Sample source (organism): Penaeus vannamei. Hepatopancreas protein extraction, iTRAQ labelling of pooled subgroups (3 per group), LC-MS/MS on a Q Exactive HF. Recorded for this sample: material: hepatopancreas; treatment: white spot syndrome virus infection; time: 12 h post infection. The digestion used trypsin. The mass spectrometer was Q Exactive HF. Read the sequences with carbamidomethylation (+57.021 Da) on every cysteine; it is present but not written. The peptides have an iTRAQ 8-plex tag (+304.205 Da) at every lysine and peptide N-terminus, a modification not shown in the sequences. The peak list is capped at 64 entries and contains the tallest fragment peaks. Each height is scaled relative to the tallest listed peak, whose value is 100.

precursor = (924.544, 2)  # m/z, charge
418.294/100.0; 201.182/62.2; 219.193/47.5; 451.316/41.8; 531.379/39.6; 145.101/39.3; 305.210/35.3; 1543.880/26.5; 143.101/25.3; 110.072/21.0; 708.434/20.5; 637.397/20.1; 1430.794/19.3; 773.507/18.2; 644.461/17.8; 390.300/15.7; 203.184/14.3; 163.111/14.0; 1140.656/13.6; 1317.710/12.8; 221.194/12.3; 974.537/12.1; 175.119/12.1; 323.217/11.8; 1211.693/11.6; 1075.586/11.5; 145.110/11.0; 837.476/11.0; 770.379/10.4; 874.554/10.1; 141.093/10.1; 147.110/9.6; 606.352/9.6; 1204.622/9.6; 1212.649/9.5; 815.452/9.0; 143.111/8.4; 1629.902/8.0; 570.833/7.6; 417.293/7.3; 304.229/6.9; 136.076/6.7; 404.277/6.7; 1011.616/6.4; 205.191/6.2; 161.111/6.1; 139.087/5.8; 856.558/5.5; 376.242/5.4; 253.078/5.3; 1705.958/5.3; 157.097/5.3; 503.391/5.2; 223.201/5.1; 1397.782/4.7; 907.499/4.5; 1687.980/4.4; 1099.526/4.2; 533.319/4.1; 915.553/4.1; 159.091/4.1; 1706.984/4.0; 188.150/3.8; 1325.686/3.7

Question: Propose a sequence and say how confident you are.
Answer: IILETHEAWK [99%]

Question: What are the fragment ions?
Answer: 418.29 is b1, 451.32 is y1, 531.38 is b2, 110.07 is immonium H, 708.43 is y3, 637.40 is y2, 1430.79 is y9, 773.51 is b4, 644.46 is b3, 390.30 is a1, 1140.66 is b7, 1317.71 is y8, 974.54 is y5, 1211.69 is b8, 1075.59 is y6, 837.48 is y4, 874.55 is b5, 606.35 is b8(2+), 1204.62 is y7, 570.83 is b7(2+), 1011.62 is b6, 503.39 is a2, 1397.78 is b9, 915.55 is prec-18(2+), 159.09 is immonium W

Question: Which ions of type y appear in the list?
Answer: y1, y2, y3, y4, y5, y6, y7, y8 and y9.

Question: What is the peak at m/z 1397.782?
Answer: The ion b9 gives the peak at m/z 1397.782; it corresponds to the first 9 residues (IILETHEAW), charge 1+.